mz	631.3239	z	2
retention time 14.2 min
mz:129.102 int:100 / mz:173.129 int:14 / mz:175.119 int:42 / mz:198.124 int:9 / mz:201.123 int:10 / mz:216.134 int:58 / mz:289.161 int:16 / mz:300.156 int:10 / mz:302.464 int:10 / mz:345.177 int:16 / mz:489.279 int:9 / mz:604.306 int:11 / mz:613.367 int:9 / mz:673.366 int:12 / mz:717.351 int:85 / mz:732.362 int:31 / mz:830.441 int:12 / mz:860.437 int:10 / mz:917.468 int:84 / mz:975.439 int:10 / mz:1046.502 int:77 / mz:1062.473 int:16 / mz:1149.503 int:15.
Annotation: 175.12 -> y1, 717.35 -> y7, 830.44 -> y8, 917.47 -> y9, 1046.50 -> y10, 216.13 -> b2, 345.18 -> b3, 198.12 -> b2-H2O
Peptide call: SKESISTAEGPR
Estimated probability: 90%
Lower-ranked matches: nothing close
Monoisotopic mass: 1260.6310 Da
Mass error: +1.8 ppm
Intensity explained: 57%
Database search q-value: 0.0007
Measured neutral mass: 1260.633 Da
Looks chimeric with: ISSDQQDTVNR/2 at m/z 631.80, with 201.12 -> b2, 289.16 -> y2, 489.28 -> y4, 604.31 -> y5, 732.36 -> y6, 1062.47 -> y9

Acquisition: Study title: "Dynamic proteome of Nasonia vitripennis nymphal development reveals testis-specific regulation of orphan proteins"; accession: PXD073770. The sample was prepared from Nasonia vitripennis. Protein cleavage by trypsin. Instrument for these spectra: Q Exactive HF.